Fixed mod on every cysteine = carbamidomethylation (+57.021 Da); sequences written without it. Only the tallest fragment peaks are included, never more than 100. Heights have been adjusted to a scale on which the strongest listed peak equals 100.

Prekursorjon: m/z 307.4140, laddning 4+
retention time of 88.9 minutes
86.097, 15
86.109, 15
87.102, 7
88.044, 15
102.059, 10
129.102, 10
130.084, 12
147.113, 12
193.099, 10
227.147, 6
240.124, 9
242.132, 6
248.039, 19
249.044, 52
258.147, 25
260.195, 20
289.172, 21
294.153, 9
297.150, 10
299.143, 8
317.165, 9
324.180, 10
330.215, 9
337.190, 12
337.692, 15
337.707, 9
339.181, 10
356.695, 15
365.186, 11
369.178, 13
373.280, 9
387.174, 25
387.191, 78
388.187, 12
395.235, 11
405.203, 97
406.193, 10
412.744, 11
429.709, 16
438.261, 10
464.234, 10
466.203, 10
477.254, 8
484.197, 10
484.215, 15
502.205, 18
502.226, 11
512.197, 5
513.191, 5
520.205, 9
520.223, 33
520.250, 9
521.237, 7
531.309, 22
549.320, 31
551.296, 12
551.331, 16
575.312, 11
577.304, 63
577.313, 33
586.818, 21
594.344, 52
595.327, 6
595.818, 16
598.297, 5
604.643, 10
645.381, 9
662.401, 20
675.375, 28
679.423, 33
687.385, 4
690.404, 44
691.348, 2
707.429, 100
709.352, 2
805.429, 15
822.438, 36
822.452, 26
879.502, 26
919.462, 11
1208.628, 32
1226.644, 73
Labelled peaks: 147.113 y1 | 405.203 y3 | 520.223 y4 | 317.165 y5^2 | 594.344 b5 | 707.429 b6 | 822.452 b7 | 129.102 y1-18 | 130.084 y1-17 | 258.147 y2-18 | 387.191 y3-18 | 502.226 y4-18 | 577.313 b5-17 | 690.404 b6-17 | 805.429 b7-17 | 1226.644 parent | 86.097 imm(L/I)
Peptide call: KHTLNLDEEK
Probability: 0.90
Chemical formula: C52H87N15O19
Calculated mass: 1225.6303 Da
Matched intensity: 41%
Bond coverage: 4 of 9

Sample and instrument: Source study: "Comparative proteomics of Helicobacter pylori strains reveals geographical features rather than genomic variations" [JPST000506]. The sample: organism: Helicobacter pylori. Protease for the digest: trypsin.